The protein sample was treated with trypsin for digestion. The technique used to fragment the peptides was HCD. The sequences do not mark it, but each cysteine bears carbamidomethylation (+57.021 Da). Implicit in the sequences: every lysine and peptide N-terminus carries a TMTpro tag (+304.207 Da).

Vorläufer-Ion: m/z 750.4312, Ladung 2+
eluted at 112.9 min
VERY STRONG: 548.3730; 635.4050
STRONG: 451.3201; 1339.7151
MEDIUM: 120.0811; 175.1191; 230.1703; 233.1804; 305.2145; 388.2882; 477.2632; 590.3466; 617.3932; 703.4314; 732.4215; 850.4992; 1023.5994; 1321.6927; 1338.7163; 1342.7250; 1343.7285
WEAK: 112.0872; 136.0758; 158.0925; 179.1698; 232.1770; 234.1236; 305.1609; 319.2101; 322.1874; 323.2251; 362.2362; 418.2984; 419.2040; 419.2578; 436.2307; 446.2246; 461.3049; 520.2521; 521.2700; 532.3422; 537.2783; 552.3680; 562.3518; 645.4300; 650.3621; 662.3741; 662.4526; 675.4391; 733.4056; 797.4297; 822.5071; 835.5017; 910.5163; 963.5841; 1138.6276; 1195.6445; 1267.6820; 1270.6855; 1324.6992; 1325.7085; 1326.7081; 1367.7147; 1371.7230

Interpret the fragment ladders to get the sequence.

The neutral mass of the precursor (m/z 750.4312, 2+) is 1498.848 Da.

The y-ion series, read from the C-terminus, with a start of 19.018 (water plus a proton):
y1 175.1191: +156.1013 = R
y2 322.1874: +147.0683 = F
y3 436.2307: +114.0433 = N
y4 537.2783: +101.0476 = T
y5 650.3621: +113.0838 = L/I
y6 797.4297: +147.0676 = F
y7 910.5163: +113.0866 = L/I
y8 1023.5994: +113.0831 = L/I
y9 1138.6276: +115.0282 = D
Step from the final y ion to the whole peptide (MH+): 361.23 = G with the terminal +304.21

The b ions, taken from the N-terminus, build up from a proton (1.007):
b1 362.2362: +361.2289 = G with the terminal +304.21
b2 477.2632: +115.0270 = D
b3 590.3466: +113.0834 = L/I
b4 703.4314: +113.0848 = L/I
b5 850.4992: +147.0678 = F
b6 963.5841: +113.0849 = L/I

Peptide: GDLLFLTNFR | calculated mass: 1498.847 Da. The ladders do not distinguish L from I.

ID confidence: 0.99
Ion assignments: y1 175.12; y2 322.19; y3 436.23; y4 537.28; y5 650.36; y6 797.43; y7 910.52; y8 1023.60; y9 1138.63; b1 362.24; b2 477.26; b3 590.35; b4 703.43; b5 850.50; b6 963.58; y1-NH3 158.09; y2-NH3 305.16; y3-NH3 419.20; y4-NH3 520.25; a3 562.35; a4 675.44; a5 822.51; imm(R-NH3) 112.09; imm(F) 120.08; tag ion 305.21